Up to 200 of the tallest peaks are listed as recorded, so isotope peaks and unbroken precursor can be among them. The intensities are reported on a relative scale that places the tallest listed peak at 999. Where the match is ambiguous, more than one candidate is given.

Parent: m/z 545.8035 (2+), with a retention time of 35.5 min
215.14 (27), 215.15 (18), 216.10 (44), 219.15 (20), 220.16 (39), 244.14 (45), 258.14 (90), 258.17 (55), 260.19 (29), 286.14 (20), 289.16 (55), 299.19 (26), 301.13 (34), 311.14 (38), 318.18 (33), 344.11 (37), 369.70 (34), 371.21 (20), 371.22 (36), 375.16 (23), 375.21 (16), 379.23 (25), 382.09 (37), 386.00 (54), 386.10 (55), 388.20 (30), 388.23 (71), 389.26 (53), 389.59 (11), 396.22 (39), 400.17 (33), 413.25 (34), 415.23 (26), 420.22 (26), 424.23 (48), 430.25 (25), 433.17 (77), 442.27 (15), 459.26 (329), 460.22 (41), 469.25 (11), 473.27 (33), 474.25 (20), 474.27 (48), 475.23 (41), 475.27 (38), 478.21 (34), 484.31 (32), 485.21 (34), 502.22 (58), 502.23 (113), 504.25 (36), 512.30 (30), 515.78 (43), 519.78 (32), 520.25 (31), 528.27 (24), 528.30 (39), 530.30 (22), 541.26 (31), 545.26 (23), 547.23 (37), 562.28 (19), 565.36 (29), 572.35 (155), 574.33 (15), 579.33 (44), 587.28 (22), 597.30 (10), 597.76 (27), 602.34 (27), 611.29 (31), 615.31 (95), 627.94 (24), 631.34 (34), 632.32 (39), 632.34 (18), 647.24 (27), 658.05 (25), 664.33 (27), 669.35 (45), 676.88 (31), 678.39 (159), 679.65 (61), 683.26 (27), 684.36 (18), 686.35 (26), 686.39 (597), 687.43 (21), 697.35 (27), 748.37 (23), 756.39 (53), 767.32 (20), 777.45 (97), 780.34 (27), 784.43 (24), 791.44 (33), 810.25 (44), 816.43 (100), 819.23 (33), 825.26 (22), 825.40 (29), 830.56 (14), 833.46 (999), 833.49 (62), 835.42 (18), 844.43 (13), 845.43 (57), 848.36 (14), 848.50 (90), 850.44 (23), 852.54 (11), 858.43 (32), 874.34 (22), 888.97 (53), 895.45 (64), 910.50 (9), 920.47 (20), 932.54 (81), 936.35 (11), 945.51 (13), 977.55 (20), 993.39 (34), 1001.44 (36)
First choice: SAVFNLAVGGR
Certainty: 99%
Mods: none | Chemical formula: C48H79N15O14 | Mass error: -0.6 ppm | Bond coverage: 7 of 10
Annotated peaks: b3 = 258.14 | y3 = 289.16 | y4-NH3 = 371.21 | y4 = 388.23 | y5 = 459.26 | internal VFNL = 474.27 | b5-NH3 = 502.23 | y6 = 572.35 | b6-NH3 = 615.31 | y7-NH3 = 669.35 | b7-NH3 = 686.35 | y7 = 686.39 | b8-H2O = 784.43 | y8-NH3 = 816.43 | y8 = 833.46 | y9 = 932.54

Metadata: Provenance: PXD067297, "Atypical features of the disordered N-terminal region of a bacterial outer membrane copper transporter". Organism(s): Caulobacter vibrioides NA1000. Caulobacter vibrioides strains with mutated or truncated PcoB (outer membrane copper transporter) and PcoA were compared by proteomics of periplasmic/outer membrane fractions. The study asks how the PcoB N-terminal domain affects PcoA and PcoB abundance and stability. Sample conditions: strain: NA1000; medium: PYE. The peptides come from proteins digested with trypsin. Which instrument? timsTOF Pro.